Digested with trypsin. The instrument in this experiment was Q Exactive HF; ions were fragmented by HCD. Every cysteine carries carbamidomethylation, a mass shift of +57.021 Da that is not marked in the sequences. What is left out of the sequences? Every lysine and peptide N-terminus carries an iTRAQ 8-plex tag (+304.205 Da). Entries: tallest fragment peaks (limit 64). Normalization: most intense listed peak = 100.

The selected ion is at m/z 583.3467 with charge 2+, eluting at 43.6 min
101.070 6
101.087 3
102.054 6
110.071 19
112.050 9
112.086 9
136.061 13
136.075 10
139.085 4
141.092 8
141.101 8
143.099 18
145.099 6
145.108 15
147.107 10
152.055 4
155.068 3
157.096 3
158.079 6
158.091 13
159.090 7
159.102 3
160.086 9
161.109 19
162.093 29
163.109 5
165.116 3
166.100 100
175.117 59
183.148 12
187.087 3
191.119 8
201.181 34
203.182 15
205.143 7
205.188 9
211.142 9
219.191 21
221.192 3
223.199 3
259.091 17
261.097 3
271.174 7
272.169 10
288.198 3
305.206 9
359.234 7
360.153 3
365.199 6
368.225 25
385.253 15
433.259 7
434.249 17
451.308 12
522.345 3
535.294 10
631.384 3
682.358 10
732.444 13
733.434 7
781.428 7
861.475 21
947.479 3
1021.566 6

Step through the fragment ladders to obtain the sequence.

Precursor neutral mass is 1164.679 Da (m/z 583.3467, charge state 2+).

y series, read from the C-terminus, starting from water plus a proton (19.018):
y1 175.117: +156.099 = R
y2 288.198: +113.081 = L/I
y3 385.253: +97.055 = P
y5 631.384: +246.131 = possibly F + V
Last y -> MH+ (whole peptide): 534.30 = possibly E + T, or M + V, after taking off the terminal +304.21

We read the b series from the N-terminus, starting from a proton (1.007):
b1 434.249: +433.242 = E with the terminal +304.21
b2 535.294: +101.045 = T
b3 682.358: +147.064 = F
b4 781.428: +99.070 = V
From the end of the b ladder to the whole peptide (MH+, less water): 366.25 = an open gap

With a calculated mass of 1164.681 Da, ETFVPLR is the matched peptide. Note that the steps do not separate L from I.

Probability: 0.99
What each peak is: {"immonium E": 102.054, "immonium R-NH3": 112.086, "y1-NH3": 158.091, "y1": 175.117, "y2-NH3": 271.174, "y2": 288.198, "intact tag": 305.206, "y3-NH3": 368.225, "y3": 385.253, "b1": 434.249, "b2": 535.294, "y5": 631.384, "b3": 682.358, "b4": 781.428}